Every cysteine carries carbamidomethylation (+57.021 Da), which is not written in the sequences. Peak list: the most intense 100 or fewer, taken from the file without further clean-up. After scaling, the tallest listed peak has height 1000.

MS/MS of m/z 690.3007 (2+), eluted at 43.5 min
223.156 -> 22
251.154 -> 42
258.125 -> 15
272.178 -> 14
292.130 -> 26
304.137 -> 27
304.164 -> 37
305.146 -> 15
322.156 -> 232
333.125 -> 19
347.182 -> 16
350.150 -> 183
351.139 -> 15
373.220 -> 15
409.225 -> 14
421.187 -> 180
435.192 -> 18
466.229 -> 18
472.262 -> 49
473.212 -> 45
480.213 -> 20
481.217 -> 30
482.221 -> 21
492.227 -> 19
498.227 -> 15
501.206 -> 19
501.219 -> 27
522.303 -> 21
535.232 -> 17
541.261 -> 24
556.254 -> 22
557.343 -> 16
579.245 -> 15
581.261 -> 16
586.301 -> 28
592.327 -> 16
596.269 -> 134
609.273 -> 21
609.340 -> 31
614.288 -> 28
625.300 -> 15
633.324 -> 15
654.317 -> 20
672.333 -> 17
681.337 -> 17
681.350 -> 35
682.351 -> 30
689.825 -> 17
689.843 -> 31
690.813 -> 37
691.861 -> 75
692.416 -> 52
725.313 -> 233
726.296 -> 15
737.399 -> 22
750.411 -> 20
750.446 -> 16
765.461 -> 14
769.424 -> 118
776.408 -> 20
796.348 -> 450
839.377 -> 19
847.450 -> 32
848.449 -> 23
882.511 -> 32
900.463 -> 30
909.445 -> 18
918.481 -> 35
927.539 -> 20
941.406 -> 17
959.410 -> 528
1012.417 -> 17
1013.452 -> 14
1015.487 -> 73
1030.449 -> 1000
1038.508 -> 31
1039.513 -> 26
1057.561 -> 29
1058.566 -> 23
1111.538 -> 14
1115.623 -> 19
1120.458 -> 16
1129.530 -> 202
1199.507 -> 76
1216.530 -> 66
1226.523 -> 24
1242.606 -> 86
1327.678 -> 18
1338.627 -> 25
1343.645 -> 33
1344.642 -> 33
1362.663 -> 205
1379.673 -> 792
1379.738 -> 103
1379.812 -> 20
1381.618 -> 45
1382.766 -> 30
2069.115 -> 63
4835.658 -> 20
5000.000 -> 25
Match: YWAYAEYEER (99%)
Formula: C65H82N14O20; Theoretical neutral mass: 1378.5830 Da; Error: +2.8 ppm; Explained intensity: 48%; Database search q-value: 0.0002
Peak annotations:
ion	m/z
y2 +ER	304.164
y4 +YE	596.269
y5 +E	725.313
y6 +A	796.348
y7 +Y	959.410
y7 2+	480.213
y8 +A	1030.449
y9 +W	1216.530
b2 +YW	350.150
b3 +A	421.187
y4-NH3	579.245
y7-H2O	941.406
y9-NH3	1199.507
a2	322.156
internal-WA	258.125
internal-AYAE	435.192
internal-WAYA	492.227

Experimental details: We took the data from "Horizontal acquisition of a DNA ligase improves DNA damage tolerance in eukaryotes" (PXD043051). Sample organism: Adineta vaga. Bdelloid rotifer Adineta vaga was exposed to X-ray radiation and its soluble proteome was compared with non-irradiated animals at several times after irradiation. The aim was to find proteins induced by ionizing radiation, such as a horizontally acquired DNA ligase. Conditions of this sample: material: whole animal soluble protein extract. The protease used was trypsin. Instrument for these spectra: timsTOF Pro.